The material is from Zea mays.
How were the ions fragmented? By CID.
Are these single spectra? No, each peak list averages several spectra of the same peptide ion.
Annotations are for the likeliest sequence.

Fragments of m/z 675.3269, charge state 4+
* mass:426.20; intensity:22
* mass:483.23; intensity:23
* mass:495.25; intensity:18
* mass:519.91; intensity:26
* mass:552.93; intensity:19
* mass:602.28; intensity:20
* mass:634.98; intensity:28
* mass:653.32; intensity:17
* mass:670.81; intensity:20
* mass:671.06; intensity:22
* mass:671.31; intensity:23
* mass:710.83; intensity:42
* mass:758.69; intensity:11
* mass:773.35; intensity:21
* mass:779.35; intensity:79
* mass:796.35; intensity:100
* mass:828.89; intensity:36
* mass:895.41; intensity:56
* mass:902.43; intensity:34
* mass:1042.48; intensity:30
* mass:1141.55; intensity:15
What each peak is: 495.25 (y4), 653.32 (y11++), 710.83 (y12++), 779.35 (y13++), 519.91 (y13+++), 828.89 (y14++), 552.93 (y14+++), 902.43 (y15++), 634.98 (y16+++), 426.20 (b4), 483.23 (b5), 796.35 (b8), 895.41 (b9), 1042.48 (b10), 1141.55 (b11), 773.35 (b21+++), 670.81 (precursor-H2O++++), 671.06 (precursor-NH3++++), 671.31 (precursor-NH3++++ M+1)
Interpretation: RPGDGPTDVFVHDVDRPVEDNFSK
Reliability: fairly confident
Modifications: none
Theoretical neutral mass: 2697.2783 Da
Share of listed intensity explained: 95%
Backbone bonds with an ion: 10 of 23
Residues the ladder does not order: R1-D4, P6-D8, V14-D20, F22-K24